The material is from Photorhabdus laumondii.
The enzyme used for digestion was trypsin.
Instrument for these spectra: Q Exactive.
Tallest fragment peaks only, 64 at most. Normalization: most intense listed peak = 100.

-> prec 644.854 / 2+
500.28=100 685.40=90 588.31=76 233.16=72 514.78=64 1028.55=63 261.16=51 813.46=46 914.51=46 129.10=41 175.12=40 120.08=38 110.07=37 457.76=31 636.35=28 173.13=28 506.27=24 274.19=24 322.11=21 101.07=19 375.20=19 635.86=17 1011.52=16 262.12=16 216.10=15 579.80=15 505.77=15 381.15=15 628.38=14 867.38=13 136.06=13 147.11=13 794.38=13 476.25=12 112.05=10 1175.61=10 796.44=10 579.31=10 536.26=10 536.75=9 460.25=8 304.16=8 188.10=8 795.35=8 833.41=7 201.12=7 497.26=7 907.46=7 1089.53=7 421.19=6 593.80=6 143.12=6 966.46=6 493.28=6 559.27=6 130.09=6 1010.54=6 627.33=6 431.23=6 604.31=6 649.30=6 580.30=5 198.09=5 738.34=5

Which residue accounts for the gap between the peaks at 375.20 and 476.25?
gap=101.05; residue=threonine (T); residue mass=101.05

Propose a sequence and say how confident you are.
IFNTQGKPVER
Certainty: 99%
Close rivals: none

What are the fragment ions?
- y1, 175.12
- y2, 304.16
- y4, 500.28
- y5, 628.38
- y6, 685.40
- y7, 813.46
- y8, 914.51
- y8^2, 457.76
- y9, 1028.55
- y9^2, 514.78
- y10, 1175.61
- y10^2, 588.31
- b2, 261.16
- b3, 375.20
- b4, 476.25
- b5, 604.31
- b9^2, 493.28
- y9-18, 1010.54
- y9-17, 1011.52
- y9-18^2, 505.77
- y9-17^2, 506.27
- y10-18^2, 579.31
- y10-17^2, 579.80
- a2, 233.16
- precursor-17^2, 636.35
- internal NT-28, 188.10
- internal NT-18, 198.09
- internal NT, 216.10
- internal FN, 262.12
- imm. Q, 101.07
- imm. F, 120.08
- y10-17^2 13C, 580.30

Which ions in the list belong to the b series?
b2, b3, b4, b5 and b9.

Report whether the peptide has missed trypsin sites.
No missed sites.

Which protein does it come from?
Glutamine--fructose-6-phosphate aminotransferase [isomerizing] (glmS, Q7NA97), residues 222 to 232.

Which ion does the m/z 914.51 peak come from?
The ion at m/z 914.51 is y8, corresponding to the last 8 residues (TQGKPVER), charge 1+.